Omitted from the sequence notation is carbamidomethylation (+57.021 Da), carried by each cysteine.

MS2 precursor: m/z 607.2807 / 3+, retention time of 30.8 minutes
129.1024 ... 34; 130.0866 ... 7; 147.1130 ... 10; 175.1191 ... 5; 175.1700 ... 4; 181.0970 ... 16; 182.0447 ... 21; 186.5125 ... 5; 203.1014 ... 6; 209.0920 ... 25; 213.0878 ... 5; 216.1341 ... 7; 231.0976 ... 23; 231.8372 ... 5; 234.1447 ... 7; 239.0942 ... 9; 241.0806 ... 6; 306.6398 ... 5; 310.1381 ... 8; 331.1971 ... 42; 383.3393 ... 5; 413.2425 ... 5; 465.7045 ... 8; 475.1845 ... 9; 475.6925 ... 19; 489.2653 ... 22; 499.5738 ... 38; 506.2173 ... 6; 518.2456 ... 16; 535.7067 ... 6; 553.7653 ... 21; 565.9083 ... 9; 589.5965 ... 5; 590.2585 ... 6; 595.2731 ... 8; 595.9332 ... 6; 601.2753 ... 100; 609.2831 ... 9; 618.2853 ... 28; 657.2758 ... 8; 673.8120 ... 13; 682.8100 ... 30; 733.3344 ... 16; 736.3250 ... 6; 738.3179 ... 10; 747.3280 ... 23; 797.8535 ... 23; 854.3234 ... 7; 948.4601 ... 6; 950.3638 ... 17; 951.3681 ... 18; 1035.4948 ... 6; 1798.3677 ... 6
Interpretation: QPTEEEASSKEDSAPSK (confidence 0.99)
Formula: C73H118N20O34
Matched intensity: 66%
Bonds covered: 12 of 16
Order taken from the database: Q1-P2, S9-K10, E11-D12, S13-A14
Ion assignments:
ion	m/z
y1	147.11
y2	234.14
y3	331.20
y5	489.27
y7	733.33
y9	948.46
y10	1035.49
y10²⁺	518.25
y11²⁺	553.77
y12²⁺	618.29
y13²⁺	682.81
y14²⁺	747.33
y15²⁺	797.85
y1-H2O	129.10
y1-NH3	130.09
y2-H2O	216.13
y12-H2O²⁺	609.28
y13-H2O²⁺	673.81
y14-H2O²⁺	738.32
b2-NH3	209.09
b3-NH3	310.14
b12-H2O²⁺	657.28
precursor-H2O³⁺	601.28
int. TE-CO	203.10
int. TE-H2O	213.09
int. TE	231.10

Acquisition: The origin of the sample is Homo sapiens. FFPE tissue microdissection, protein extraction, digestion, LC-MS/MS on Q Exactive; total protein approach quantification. The sample: material: colorectal tissue, microdissected cells (FFPE); clinical group: adenoma. Proteolytic enzyme: trypsin. The data were collected using HCD fragmentation.